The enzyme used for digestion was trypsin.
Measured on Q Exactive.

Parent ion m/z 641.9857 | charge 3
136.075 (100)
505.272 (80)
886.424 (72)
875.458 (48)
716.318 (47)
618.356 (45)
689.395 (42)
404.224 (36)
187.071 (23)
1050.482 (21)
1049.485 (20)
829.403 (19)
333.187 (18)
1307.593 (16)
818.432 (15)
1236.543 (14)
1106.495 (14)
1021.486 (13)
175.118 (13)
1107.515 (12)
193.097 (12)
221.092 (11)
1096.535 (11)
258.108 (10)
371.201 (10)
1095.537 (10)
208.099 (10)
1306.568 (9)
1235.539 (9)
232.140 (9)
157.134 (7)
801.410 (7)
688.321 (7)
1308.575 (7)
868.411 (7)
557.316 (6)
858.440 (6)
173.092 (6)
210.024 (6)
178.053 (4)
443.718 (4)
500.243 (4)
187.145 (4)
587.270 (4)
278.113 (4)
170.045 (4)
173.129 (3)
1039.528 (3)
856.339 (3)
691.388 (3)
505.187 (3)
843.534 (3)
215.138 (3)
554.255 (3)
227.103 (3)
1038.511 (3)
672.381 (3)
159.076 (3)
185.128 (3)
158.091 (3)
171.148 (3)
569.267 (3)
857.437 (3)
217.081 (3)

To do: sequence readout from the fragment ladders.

Precursor (3+) at m/z 641.9857: neutral mass 1922.935 Da.

y ions, from the C-terminus, starting at water plus a proton (19.018):
y1 175.118: +156.100 = R
y2 232.140: +57.022 = G
y3 333.187: +101.047 = T
y4 404.224: +71.037 = A
y5 505.272: +101.048 = T
y6 618.356: +113.084 = L/I
y7 689.395: +71.039 = A
y8 818.432: +129.037 = E
y9 875.458: +57.026 = G
y10 1038.511: +163.053 = Y
y11 1095.537: +57.026 = G
Beyond the last y ion, up to the whole peptide (MH+): 828.41 = a stretch that the mass alone does not identify

Series: b; read from: N-terminus; start: a proton (1.007):
b ion 371.201: +370.194 = a stretch that the mass alone does not identify
b ion 500.243: +129.042 = E
b ion 587.270: +87.027 = S
b ion 716.318: +129.048 = E
b ion 829.403: +113.085 = L/I
b ion 886.424: +57.021 = G
b ion 1049.485: +163.061 = Y
b ion 1106.495: +57.010 = G
b ion 1235.539: +129.044 = E
b ion 1306.568: +71.029 = A

Together the steps give [370.194]ESELGYGEALTATGR, with each open stretch written as its mass. I and L are not distinguished.

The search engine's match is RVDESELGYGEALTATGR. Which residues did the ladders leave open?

Gap 370.194 -> RVD (370.196)
The peptide's calculated mass is 1922.933 Da.

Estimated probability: 99%
Fragment annotation: 136.075 [imm Y], 157.134 [internal AL-CO], 158.091 [y1-NH3], 159.076 [internal TG], 173.092 [internal TA], 175.118 [y1], 185.128 [internal AL], 187.071 [internal GE], 187.145 [internal LT-CO], 193.097 [internal GY-CO], 215.138 [internal LT], 217.081 [internal ES], 221.092 [internal GY], 232.140 [y2], 258.108 [internal GEA], 278.113 [internal GYG], 333.187 [y3], 371.201 [b3], 404.224 [y4], 443.718 [b8++], 500.243 [b4], 505.272 [y5], 569.267 [b5-H2O], 587.270 [b5], 618.356 [y6], 688.321 [a6], 689.395 [y7], 716.318 [b6], 801.410 [y8-NH3], 818.432 [y8], 829.403 [b7], 857.437 [y9-H2O], 858.440 [y9-NH3], 868.411 [b8-H2O], 875.458 [y9], 886.424 [b8], 1021.486 [y10-NH3], 1038.511 [y10], 1049.485 [b9], 1050.482 [b9 13C], 1095.537 [y11], 1096.535 [y11 13C], 1106.495 [b10], 1235.539 [b11], 1236.543 [b11 13C], 1306.568 [b12]